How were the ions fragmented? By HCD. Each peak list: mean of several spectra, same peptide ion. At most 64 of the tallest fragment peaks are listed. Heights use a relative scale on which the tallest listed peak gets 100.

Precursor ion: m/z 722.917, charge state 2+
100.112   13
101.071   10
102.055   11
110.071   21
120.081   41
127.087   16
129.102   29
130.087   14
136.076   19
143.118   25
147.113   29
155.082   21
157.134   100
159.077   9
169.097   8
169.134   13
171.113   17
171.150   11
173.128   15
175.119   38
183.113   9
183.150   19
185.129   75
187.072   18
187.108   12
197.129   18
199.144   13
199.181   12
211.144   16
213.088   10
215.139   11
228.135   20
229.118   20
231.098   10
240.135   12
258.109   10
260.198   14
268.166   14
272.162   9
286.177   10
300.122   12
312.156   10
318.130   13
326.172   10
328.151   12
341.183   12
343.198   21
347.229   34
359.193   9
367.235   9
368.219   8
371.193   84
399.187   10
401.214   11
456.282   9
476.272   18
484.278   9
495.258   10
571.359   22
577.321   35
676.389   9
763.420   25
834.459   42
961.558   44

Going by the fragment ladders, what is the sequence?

The precursor, m/z 722.917 with charge state 2+, has neutral mass 1443.819 Da.

y ladder (C-terminus first), start = water + proton (19.018):
y1 147.113: +128.095 = K
y2 260.198: +113.085 = L/I
y3 347.229: +87.031 = S
y4 476.272: +129.043 = E
y5 577.321: +101.049 = T
y6 676.389: +99.068 = V
y7 763.420: +87.031 = S
y8 834.459: +71.039 = A
y9 961.558: +127.099 = L/I(+14.02)
Remaining mass between the last y ion and MH+: 483.27 = an unread stretch

Starting from a proton (1.007), the b series reads from the N-terminus:
b2 185.129: +184.122 = a mass that would fit A + L/I
b? 371.193: +186.064 = a mass that would fit W, or A + D, or E + G
b? 484.278: +113.085 = L/I

These steps get as far as {184.122}{186.064}LL[+14.0157]ASVTESLK, leaving the gaps open. Each L may be isoleucine.

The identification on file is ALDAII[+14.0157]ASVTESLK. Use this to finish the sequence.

AL accounts for the 184.122 gap (calc. 184.121).
DA accounts for the 186.064 gap (calc. 186.064).
Whole peptide: calculated 1443.818 Da, measured 1443.819.

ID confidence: confident
Marked peaks:
m/z 102.06: E immonium
m/z 129.10: y1-18
m/z 130.09: y1-17
m/z 147.11: y1
m/z 157.13: a2
m/z 159.08: int AS
m/z 169.10: int SV-18
m/z 171.15: int I[+14.0157]A-28
m/z 185.13: b2
m/z 187.07: int DA
m/z 187.11: int SV
m/z 199.14: int I[+14.0157]A
m/z 213.09: int TE-18
m/z 229.12: int LD
m/z 231.10: int TE
m/z 260.20: y2
m/z 268.17: int I[+14.0157]AS-18
m/z 272.16: a3
m/z 286.18: int I[+14.0157]AS
m/z 300.12: int TES-18
m/z 318.13: int TES
m/z 343.20: a4
m/z 347.23: y3
m/z 359.19: int ASVT
m/z 371.19: b4
m/z 456.28: a5
m/z 476.27: y4
m/z 484.28: b5
m/z 577.32: y5
m/z 676.39: y6
m/z 763.42: y7
m/z 834.46: y8
m/z 961.56: y9